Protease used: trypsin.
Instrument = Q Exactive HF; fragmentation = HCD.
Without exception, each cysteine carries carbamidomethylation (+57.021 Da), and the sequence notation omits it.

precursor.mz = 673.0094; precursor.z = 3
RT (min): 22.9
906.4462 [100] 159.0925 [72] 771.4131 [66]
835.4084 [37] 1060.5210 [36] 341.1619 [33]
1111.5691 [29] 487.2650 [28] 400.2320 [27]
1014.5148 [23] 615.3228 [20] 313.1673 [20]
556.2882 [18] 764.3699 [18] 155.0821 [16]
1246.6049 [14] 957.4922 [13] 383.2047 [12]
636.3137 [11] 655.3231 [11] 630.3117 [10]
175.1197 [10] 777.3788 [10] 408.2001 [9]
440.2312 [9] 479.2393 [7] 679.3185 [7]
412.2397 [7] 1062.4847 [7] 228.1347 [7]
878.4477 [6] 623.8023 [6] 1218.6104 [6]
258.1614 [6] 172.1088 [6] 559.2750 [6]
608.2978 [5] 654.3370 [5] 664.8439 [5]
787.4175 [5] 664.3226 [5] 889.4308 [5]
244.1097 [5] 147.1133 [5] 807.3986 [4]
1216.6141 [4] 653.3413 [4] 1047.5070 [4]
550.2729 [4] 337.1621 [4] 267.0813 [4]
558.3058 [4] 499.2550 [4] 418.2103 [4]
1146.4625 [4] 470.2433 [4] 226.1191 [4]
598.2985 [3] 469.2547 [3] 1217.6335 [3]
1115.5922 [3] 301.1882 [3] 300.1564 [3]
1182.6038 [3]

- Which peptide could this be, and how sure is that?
  1. GAVEAAHQAAPGWVGQSPGAR	confident

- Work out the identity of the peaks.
  175.1197 (y1 +R), 400.2320 (y4 +PGA), 487.2650 (y5 +S), 615.3228 (y6 +Q), 771.4131 (y8 +VG), 957.4922 (y9 +W), 1014.5148 (y10 +G), 1111.5691 (y11 +P), 556.2882 (y11^2+), 1182.6038 (y12 +A), 228.1347 (b3 +GAV), 499.2550 (b6 +EAA), 636.3137 (b7 +H), 764.3699 (b8 +Q), 835.4084 (b9 +A), 418.2103 (b9^2+), 906.4462 (b10 +A), 1060.5210 (b12 +PG), 1246.6049 (b13 +W), 623.8023 (b13^2+), 383.2047 (y4-NH3), 469.2547 (y5-H2O), 470.2433 (y5-NH3), 598.2985 (y6-NH3), 654.3370 (y7-H2O), 655.3231 (y7-NH3), 878.4477 (a10), 1218.6104 (a13), 155.0821 (internal PG), 226.1191 (internal APG), 244.1097 (internal GW), 300.1564 (internal AVE), 337.1621 (internal AHQ), 341.1619 (internal PGW), 408.2001 (internal AAHQ), 440.2312 (internal PGWV), 159.0925 (immonium W)

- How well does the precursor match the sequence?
  Against the calculated m/z of 673.0048, the error is +6.8 ppm.